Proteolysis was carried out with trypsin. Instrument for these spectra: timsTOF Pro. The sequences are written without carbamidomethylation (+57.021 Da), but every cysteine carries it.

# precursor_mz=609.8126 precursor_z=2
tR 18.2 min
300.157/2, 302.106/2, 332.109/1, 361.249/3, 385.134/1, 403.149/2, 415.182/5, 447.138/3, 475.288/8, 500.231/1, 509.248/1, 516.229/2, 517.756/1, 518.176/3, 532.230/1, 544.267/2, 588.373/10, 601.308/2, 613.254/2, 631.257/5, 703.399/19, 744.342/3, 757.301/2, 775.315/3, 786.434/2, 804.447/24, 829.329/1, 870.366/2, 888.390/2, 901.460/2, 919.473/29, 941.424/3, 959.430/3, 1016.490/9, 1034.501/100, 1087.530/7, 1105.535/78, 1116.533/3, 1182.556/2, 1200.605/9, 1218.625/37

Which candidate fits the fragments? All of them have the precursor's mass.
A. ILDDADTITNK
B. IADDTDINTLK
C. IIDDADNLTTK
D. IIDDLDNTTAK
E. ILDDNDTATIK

B - IADDTDINTLK.

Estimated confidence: 99%
Assignments:
300.16  b3
332.11  int. DDT
361.25  y3
403.15  int. ADDT
415.18  b4
447.14  int. DDTD
475.29  y4
516.23  b5
517.76  y9++
544.27  y10-H2O++
588.37  y5
601.31  prec-NH3++
613.25  b6-H2O
631.26  b6
703.40  y6
744.34  b7
786.43  y7-H2O
804.45  y7
901.46  y8-H2O
919.47  y8
941.42  b9-H2O
959.43  b9
1016.49  y9-H2O
1034.50  y9
1087.53  y10-H2O
1105.54  y10
1218.63  prec